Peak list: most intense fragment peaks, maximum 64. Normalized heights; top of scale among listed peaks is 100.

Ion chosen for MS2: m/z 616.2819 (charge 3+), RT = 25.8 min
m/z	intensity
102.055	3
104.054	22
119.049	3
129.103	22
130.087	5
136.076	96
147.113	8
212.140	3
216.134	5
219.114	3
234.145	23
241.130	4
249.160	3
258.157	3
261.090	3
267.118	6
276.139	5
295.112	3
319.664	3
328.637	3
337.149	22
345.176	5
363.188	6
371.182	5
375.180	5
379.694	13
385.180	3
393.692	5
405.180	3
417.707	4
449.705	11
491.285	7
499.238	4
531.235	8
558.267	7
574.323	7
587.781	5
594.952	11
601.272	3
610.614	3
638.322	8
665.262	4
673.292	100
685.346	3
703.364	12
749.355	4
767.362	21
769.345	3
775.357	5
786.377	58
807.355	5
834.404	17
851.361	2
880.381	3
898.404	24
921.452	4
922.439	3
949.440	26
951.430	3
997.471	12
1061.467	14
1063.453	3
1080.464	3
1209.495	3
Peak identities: 147.113 (y1 +K), 234.145 (y2 +S), 363.188 (y3 +E), 491.285 (y4 +K), 638.322 (y5 +M[Oxidation]), 319.664 (y5++), 767.362 (y6 +E), 898.404 (y7 +M), 449.705 (y7++), 1061.467 (y8 +Y), 531.235 (y8++), 587.781 (y9++ +L), 258.157 (b2 +TR), 558.267 (b5 +EGN), 673.292 (b6 +D), 337.149 (b6++), 786.377 (b7 +L), 393.692 (b7++), 949.440 (b8 +Y), 807.355 (b13++), 129.103 (y1-H2O), 130.087 (y1-NH3), 216.134 (y2-H2O), 345.176 (y3-H2O), 574.323 (y5-CH4SO), 703.364 (y6-CH4SO), 749.355 (y6-H2O), 375.180 (y6-H2O++), 834.404 (y7-CH4SO), 417.707 (y7-CH4SO++), 997.471 (y8-CH4SO), 499.238 (y8-CH4SO++), 241.130 (b2-NH3), 328.637 (b6-NH3++), 769.345 (b7-NH3), 385.180 (b7-NH3++), 1063.453 (b9-NH3), 594.952 (precursor-CH4SO+++), 610.614 (precursor-NH3+++), 261.090 (internal ME), 267.118 (internal YM-CO), 276.139 (internal M[Oxidation]K), 295.112 (internal YM), 405.180 (internal EM[Oxidation]K), 102.055 (immonium E), 104.054 (immonium M), 136.076 (immonium Y)
Leading candidate: TREGNDLYMEM[Oxidation]KESK
ID confidence: 99%
Elemental formula: C75H123N21O29S2
Intensity explained: 90%
From protein: ATP synthase subunit beta, chloroplastic (atpB, P06284)
Protein's organism: Marchantia polymorpha

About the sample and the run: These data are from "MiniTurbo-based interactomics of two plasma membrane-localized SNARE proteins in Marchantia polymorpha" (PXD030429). Organism of origin: Marchantia polymorpha. The proteins underwent trypsin digestion. Instrument: Q Exactive (fragmentation by HCD).